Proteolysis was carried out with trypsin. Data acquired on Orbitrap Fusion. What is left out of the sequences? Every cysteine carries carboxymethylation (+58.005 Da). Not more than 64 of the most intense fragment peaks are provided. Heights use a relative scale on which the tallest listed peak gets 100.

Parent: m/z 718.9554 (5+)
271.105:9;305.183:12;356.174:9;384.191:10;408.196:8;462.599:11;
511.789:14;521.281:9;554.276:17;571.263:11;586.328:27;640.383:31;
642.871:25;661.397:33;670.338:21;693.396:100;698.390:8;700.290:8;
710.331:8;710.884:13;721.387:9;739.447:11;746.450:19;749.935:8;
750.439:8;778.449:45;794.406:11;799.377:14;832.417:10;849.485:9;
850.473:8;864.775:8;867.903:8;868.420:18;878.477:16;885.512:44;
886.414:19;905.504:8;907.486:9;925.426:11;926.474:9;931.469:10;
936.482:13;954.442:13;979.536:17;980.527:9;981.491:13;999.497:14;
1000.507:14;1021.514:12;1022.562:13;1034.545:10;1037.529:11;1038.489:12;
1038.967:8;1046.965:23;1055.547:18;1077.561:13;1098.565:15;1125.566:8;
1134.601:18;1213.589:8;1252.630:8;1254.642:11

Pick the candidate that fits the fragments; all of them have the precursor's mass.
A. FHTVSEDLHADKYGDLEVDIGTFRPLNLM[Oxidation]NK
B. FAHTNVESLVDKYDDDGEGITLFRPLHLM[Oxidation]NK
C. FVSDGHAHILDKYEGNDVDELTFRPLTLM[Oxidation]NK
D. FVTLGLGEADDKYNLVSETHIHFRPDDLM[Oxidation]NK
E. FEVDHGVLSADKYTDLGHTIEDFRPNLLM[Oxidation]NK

Candidate B, FAHTNVESLVDKYDDDGEGITLFRPLHLM[Oxidation]NK. Count of matched b and y ions: 3 for A, 22 for B, 4 for C, 2 for D and 3 for E.

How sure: 99%
Ions assigned:
408.196: y_3
521.281: y_4
586.328: y_9^2
642.871: y_10^2
693.396: y_11^2
462.599: y_11^3
749.935: y_12^2
778.449: y_13^2
1125.566: y_19^2
864.775: y_22^3
931.469: y_24^3
356.174: b_3
571.263: b_5
670.338: b_6
799.377: b_7
886.414: b_8
999.497: b_9
1098.565: b_10
1213.589: b_11
867.903: b_15^2
925.426: b_16^2
1046.965: b_19^2
661.397: y_11-64^2
746.450: y_13-64^2
981.491: b_9-18
750.439: y_12^2 iso1
1000.507: b_9 iso1